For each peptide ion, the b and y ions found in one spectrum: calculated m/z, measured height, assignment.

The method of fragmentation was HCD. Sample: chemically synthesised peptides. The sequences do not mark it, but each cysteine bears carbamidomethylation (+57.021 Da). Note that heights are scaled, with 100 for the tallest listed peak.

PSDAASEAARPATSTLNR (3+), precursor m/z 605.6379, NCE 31
175.119 53 y_1
185.092 24 b_2
289.162 1 y_2
300.119 14 b_3
371.156 44 b_4
402.246 12 y_3
442.193 30 b_5
503.294 15 y_4
508.286 3 y_9^2
527.252 1 b_11^2
529.225 5 b_6
579.323 21 y_11^2
590.326 5 y_5
613.294 6 b_13^2
643.844 12 y_12^2
687.360 46 y_13^2
722.879 65 y_14^2
758.397 64 y_15^2
815.911 68 y_16^2
859.427 100 y_17^2
859.463 1 y_8

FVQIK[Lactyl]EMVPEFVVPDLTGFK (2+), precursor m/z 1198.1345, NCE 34
147.113 6 y_1
247.144 13 b_2
375.203 52 b_3
452.250 12 y_4
488.287 8 b_4
565.334 17 y_5
688.403 8 b_5
777.414 100 y_7
817.445 11 b_6
876.483 16 y_8
948.486 7 b_7
1348.715 44 y_12

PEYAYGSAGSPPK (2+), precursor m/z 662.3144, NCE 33
147.113 11 y_1
227.103 67 b_2
244.166 19 y_2
341.218 100 y_3
390.166 31 b_3
428.250 9 y_4
461.203 14 b_4
485.272 5 y_5
556.309 6 y_6
624.266 3 b_5
643.341 5 y_7
700.362 32 y_8
863.426 31 y_9
896.378 3 b_9
934.463 25 y_10
1097.526 39 y_11
1226.569 16 y_12

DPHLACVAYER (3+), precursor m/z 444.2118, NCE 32
175.119 36 y_1
213.087 2 b_2
234.116 8 y_3^2
267.637 3 b_5^2
269.635 4 y_4^2
304.162 23 y_2
319.169 2 y_5^2
347.652 12 b_6^2
350.146 5 b_3
397.187 2 b_7^2
399.184 1 y_6^2
432.705 1 b_8^2
463.230 8 b_4
467.225 93 y_3
534.267 27 b_5
538.262 100 y_4
559.774 1 y_9^2
637.330 19 y_5
694.298 29 b_6
793.366 9 b_7
797.361 1 y_6
864.403 3 b_8

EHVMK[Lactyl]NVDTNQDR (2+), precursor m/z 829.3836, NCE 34
175.119 32 y_1
267.109 100 b_2
290.146 3 y_2
366.177 68 b_3
418.204 3 y_3
497.218 7 b_4
532.247 5 y_4
633.295 40 y_5
684.814 1 b_11^2
697.334 5 b_5
748.322 18 y_6
764.862 3 y_12^2
811.377 3 b_6
847.390 13 y_7
910.445 2 b_7
961.433 43 y_8
1025.472 1 b_8
1161.549 38 y_9
1292.590 66 y_10
1368.621 2 b_11
1391.658 44 y_11

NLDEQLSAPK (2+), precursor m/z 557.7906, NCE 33
147.113 16 y_1
228.134 30 b_2
244.166 48 y_2
315.203 17 y_3
343.161 6 b_3
402.235 23 y_4
472.204 2 b_4
515.319 16 y_5
600.262 1 b_5
643.377 13 y_6
713.346 1 b_6
772.420 28 y_7
887.447 100 y_8
1000.531 4 y_9

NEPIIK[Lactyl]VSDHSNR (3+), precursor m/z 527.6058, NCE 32
175.119 25 y_1
244.093 39 b_2
257.130 5 y_4^2
289.162 3 y_2
314.644 2 y_5^2
341.146 4 b_3
358.160 7 y_6^2
376.194 22 y_3
407.694 13 y_7^2
507.752 58 y_8^2
513.253 34 y_4
534.782 1 b_9^2
564.294 100 y_9^2
567.314 1 b_5
603.312 1 b_10^2
620.836 29 y_10^2
628.280 16 y_5
669.362 89 y_11^2
715.312 61 y_6
733.884 1 y_12^2
767.430 1 b_6
814.380 60 y_7
1014.496 40 y_8
1068.557 1 b_9
1127.580 28 y_9
1240.664 2 y_10

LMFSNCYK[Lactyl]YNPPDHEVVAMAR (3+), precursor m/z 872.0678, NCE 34
175.119 40 y_1
245.132 43 b_2
246.156 7 y_2
448.234 11 y_4
456.740 9 y_8^2
479.232 5 b_4
547.302 9 y_5
562.779 16 y_10^2
611.306 98 y_11^2
646.370 11 y_6
668.327 13 y_12^2
749.859 11 y_13^2
775.413 16 y_7
849.917 11 y_14^2
912.472 41 y_8
1027.499 11 y_9
1124.552 32 y_10
1221.604 100 y_11
1335.647 20 y_12
1498.711 22 y_13